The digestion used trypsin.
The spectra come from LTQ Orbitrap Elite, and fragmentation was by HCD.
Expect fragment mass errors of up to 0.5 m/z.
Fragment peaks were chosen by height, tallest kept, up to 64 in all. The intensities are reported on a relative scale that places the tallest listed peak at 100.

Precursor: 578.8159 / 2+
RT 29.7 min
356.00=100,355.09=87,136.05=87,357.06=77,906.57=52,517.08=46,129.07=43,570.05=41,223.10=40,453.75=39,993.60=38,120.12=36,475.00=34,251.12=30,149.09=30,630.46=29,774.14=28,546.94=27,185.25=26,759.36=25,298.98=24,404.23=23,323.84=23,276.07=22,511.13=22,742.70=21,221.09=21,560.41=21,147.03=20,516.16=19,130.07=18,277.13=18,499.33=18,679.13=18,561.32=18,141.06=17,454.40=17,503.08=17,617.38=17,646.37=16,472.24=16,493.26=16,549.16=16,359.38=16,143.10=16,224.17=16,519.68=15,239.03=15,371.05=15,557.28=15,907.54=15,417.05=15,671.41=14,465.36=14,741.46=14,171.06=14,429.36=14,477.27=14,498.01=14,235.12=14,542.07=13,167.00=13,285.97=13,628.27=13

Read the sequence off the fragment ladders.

Precursor (2+) at m/z 578.8159: neutral mass 1155.617 Da.

y fragments, read from the C-terminus, starting with one water and one proton (19.018):
y1 147.03: +128.01 = K/Q
y2 276.07: +129.04 = E
y3 404.23: +128.16 = K/Q
y5 630.46: +226.23 = a gap consistent with E + P, or L/I + L/I
y6 759.36: +128.90 = E
y7 906.57: +147.21 = F
y8 993.60: +87.03 = S
Delta mass, final y ion to intact peptide (MH+): 163.02 = Y

These steps get as far as YSFE[gap 226.23](K/Q)E(K/Q), leaving the gaps open.

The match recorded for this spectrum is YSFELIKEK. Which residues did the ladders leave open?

The gap of 226.23 is LI, calculated 226.168.
Calculated mass 1155.618 Da; observed 1155.617 Da.

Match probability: 99%
Annotation: 120.12 imm. F; 129.07 y(1)-H2O; 147.03 y(1); 223.10 a(2); 251.12 b(2); 276.07 y(2); 404.23 y(3); 453.75 y(7)^2+; 499.33 y(4)-H2O; 570.05 precursor-H2O^2+; 630.46 y(5); 741.46 y(6)-H2O; 759.36 y(6); 906.57 y(7); 907.54 y(7) isotope; 993.60 y(8)